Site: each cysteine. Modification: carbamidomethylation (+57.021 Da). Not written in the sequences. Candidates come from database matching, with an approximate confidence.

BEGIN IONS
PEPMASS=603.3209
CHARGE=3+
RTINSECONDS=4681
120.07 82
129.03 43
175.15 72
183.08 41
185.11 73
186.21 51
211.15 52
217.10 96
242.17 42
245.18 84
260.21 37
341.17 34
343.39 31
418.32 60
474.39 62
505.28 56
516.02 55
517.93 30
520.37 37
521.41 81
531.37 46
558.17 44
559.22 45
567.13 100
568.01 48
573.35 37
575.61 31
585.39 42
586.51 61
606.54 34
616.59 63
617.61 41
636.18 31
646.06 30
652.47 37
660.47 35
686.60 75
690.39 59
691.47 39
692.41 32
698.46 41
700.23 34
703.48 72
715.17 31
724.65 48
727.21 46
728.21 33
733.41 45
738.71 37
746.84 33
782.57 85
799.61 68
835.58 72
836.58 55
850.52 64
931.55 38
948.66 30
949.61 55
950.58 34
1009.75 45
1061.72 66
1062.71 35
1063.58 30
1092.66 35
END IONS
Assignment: DEANFVALIHALHTTR, near certain, 99%
Molecular formula: C80H126N24O24; Precursor mass error: +1.8 ppm; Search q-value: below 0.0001; Source protein: Myosin J (TGME49_257470, A0A125YHI7); Location: 522-537
Peak labels:
- 567.13: y10(2+)
- 217.10: a2
- 782.57: y14(2+)
- 245.18: b2
- 120.07: imm(F)
- 175.15: y1
- 835.58: y7
- 1061.72: y9
- 616.59: y11(2+)
- 690.39: y12(2+)
- 531.37: y9(2+)
- 698.46: y6
- 1062.71: y9 M+1
- 948.66: y8

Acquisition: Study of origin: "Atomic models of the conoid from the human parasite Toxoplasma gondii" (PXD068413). The sample material stems from Toxoplasma gondii. Peptides were generated by digestion with trypsin. Mass spectrometer used: Orbitrap Eclipse. Fragment m/z values are accurate only to about 0.5.